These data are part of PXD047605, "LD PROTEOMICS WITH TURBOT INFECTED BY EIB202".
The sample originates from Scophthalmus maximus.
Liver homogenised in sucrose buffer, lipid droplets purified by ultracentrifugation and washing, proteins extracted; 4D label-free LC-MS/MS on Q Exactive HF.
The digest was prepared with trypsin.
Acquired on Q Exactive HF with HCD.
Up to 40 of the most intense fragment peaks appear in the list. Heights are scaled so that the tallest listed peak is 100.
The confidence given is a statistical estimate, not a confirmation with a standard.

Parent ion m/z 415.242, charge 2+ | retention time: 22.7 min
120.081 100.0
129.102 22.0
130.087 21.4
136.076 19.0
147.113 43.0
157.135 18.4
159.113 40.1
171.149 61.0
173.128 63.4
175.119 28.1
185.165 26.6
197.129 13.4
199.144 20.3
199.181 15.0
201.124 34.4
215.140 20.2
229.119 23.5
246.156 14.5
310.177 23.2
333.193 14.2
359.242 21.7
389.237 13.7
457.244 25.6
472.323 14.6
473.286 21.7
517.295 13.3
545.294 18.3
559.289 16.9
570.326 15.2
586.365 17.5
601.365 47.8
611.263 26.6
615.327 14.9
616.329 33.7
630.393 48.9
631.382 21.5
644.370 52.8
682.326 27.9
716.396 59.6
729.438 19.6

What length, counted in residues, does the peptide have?
The peptide is 7 residues long.

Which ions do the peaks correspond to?
716.396 (y6) | 601.365 (y5) | 201.124 (a2) | 175.119 (y1) | 229.119 (b2) | 359.242 (y3) | 472.323 (y4) | 246.156 (y2)

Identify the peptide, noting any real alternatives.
{"LDELLAR": "almost certain"}

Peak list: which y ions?
y1, y2, y3, y4, y5 and y6.

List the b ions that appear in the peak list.
b2.

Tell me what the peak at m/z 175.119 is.
Ion y1 is the peak at m/z 175.119: the last residue (R), charge 1+.